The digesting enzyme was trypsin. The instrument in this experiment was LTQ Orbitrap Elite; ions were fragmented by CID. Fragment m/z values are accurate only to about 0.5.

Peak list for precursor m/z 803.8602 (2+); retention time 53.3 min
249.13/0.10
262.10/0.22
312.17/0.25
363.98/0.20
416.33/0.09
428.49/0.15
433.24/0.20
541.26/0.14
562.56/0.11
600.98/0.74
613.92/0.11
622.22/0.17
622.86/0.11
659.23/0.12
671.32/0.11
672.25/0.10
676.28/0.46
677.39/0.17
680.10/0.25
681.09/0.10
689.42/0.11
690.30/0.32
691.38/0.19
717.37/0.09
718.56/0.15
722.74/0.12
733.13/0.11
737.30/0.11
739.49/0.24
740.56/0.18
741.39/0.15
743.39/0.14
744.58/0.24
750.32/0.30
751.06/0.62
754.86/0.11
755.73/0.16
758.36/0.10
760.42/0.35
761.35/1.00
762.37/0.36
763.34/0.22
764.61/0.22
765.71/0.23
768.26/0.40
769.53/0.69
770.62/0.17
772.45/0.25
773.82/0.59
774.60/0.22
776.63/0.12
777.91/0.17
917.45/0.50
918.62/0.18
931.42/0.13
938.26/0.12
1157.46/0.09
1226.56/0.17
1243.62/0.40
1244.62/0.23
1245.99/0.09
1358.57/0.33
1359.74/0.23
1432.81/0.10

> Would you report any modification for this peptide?
Reportable modification: yes; oxidation on M2 and carbamylation on K11.

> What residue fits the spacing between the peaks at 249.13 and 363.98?
The residue mass of aspartate (D) is 115.03, which matches the gap of 114.85.

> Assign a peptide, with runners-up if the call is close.
TM[+15.9949]DPNDIQNEK[+43.0058]SR, probable, 85%

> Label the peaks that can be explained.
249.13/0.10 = b2
262.10/0.22 = y2
312.17/0.25 = ?
363.98/0.20 = b3
416.33/0.09 = ?
428.49/0.15 = ?
433.24/0.20 = y3
541.26/0.14 = ?
562.56/0.11 = ?
600.98/0.74 = ?
613.92/0.11 = ?
622.22/0.17 = y10++
622.86/0.11 = ?
659.23/0.12 = ?
671.32/0.11 = ?
672.25/0.10 = ?
676.28/0.46 = y5
677.39/0.17 = y5 isotope
680.10/0.25 = ?
681.09/0.10 = ?
689.42/0.11 = ?
690.30/0.32 = b6
691.38/0.19 = ?
717.37/0.09 = ?
718.56/0.15 = ?
722.74/0.12 = ?
733.13/0.11 = ?
737.30/0.11 = ?
739.49/0.24 = ?
740.56/0.18 = ?
741.39/0.15 = ?
743.39/0.14 = ?
744.58/0.24 = ?
750.32/0.30 = ?
751.06/0.62 = ?
754.86/0.11 = ?
755.73/0.16 = ?
758.36/0.10 = ?
760.42/0.35 = ?
761.35/1.00 = ?
762.37/0.36 = ?
763.34/0.22 = ?
764.61/0.22 = ?
765.71/0.23 = ?
768.26/0.40 = ?
769.53/0.69 = ?
770.62/0.17 = ?
772.45/0.25 = ?
773.82/0.59 = ?
774.60/0.22 = ?
776.63/0.12 = ?
777.91/0.17 = ?
917.45/0.50 = y7
918.62/0.18 = y7 isotope
931.42/0.13 = b8
938.26/0.12 = ?
1157.46/0.09 = b10-NH3
1226.56/0.17 = y10-NH3
1243.62/0.40 = y10
1244.62/0.23 = y10 isotope
1245.99/0.09 = ?
1358.57/0.33 = y11
1359.74/0.23 = y11 isotope
1432.81/0.10 = ?

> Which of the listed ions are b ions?
b2, b3, b6 and b8.